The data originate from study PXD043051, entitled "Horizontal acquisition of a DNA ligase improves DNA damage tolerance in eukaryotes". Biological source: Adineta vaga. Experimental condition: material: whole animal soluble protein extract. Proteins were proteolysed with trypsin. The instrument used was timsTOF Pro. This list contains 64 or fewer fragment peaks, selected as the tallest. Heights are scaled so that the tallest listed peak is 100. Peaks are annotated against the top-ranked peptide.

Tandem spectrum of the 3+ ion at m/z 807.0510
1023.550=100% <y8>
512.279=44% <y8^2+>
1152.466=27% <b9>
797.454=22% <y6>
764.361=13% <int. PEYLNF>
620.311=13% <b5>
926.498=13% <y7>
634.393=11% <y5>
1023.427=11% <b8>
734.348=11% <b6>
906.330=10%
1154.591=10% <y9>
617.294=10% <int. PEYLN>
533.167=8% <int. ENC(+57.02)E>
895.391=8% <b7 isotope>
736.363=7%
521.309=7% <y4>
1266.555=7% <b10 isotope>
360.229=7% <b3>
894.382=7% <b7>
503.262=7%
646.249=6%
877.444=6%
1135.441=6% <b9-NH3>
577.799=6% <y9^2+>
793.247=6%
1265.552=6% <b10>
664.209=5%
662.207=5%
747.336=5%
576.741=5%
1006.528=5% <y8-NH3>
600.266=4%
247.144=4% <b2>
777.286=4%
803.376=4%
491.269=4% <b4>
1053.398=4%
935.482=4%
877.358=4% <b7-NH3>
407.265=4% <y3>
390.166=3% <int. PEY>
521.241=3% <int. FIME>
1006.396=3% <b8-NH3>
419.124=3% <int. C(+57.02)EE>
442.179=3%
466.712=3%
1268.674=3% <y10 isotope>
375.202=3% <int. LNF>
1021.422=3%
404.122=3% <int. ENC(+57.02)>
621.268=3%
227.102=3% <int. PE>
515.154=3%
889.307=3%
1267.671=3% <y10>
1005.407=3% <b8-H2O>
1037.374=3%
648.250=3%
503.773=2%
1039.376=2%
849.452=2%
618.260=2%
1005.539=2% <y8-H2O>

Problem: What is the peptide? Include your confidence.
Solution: VFIMENC(+57.02)EELMPEYLNFIK [high, 99%]